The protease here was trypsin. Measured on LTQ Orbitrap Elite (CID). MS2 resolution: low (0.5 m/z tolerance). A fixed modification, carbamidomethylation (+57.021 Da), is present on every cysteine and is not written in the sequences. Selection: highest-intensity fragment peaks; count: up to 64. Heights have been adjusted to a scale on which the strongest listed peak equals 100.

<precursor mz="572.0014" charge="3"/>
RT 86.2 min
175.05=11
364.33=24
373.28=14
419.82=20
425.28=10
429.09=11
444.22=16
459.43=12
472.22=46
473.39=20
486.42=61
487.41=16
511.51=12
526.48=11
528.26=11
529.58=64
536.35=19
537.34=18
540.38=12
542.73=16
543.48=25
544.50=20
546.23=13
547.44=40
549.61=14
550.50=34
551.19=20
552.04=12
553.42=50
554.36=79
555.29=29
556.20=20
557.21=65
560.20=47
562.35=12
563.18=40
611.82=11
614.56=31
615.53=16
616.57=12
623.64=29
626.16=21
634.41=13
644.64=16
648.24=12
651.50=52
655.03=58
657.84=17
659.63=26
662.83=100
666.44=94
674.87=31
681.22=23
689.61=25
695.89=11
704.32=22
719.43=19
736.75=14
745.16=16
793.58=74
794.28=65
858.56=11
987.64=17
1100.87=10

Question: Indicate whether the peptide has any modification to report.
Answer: Negative.

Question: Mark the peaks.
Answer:
175.05  y1+
364.33  y6++
373.28  y3+
429.09  y7++
486.42  y4+
487.41  y4+ isotope
529.58  y13+++
551.19  b9++
614.56  y5+
615.53  y5+ isotope
623.64  y10++
681.22  y11++
745.16  y12++
793.58  y13++
858.56  b7+
987.64  b8+

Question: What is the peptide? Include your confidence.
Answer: KPQDFLEELKLVVR - firm, 99%

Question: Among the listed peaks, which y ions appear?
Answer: y1, y3, y4, y5, y6, y7, y10, y11, y12 and y13.

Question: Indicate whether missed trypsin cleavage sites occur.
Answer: The number of missed sites is 1: after K10.

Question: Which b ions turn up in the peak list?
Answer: b7, b8 and b9.

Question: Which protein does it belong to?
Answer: Thrombospondin-4 (Thbs4, Q9Z1T2), residues 180 to 193.